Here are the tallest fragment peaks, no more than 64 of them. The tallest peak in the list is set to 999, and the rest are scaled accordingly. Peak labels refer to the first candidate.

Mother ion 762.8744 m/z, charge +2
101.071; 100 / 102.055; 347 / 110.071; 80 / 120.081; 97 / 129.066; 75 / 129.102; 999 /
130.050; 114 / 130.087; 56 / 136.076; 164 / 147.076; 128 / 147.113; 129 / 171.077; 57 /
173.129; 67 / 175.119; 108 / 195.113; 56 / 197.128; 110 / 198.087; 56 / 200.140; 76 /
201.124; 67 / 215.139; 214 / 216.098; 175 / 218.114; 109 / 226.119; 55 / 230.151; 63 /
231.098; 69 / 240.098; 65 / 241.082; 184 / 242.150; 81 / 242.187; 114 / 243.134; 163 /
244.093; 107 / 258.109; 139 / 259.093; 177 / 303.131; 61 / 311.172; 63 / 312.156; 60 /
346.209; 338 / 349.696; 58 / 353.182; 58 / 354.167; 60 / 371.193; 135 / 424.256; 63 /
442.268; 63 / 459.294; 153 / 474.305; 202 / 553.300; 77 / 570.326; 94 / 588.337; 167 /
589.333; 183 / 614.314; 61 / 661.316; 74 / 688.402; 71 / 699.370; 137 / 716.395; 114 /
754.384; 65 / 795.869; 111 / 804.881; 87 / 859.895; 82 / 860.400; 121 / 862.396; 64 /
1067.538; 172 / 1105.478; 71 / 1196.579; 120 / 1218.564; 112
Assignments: 175.119 y1, 474.305 y4, 589.333 y5, 688.402 y6, 1067.538 y9, 1196.579 y10, 216.098 b2, 198.087 b2-H2O, 311.172 b3-H2O, 312.156 b3-NH3, 101.071 a1, 102.055 imm E, 136.076 imm Y
Putative peptide: QSLESYEVN[Deamidated]SLVR
Est. probability: 90%
Molecular formula: C65H105N17O25 | Mass error: -8.2 ppm | Precursor neutral mass: 1523.734 Da

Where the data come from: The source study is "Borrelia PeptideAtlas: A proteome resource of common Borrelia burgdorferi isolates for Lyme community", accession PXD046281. The sample was sourced from Borreliella burgdorferi. The sample: run type: fraction series; strain: B31-5A4; extract: total proteome, high pH reversed-phase fractionation; fraction: fraction 9.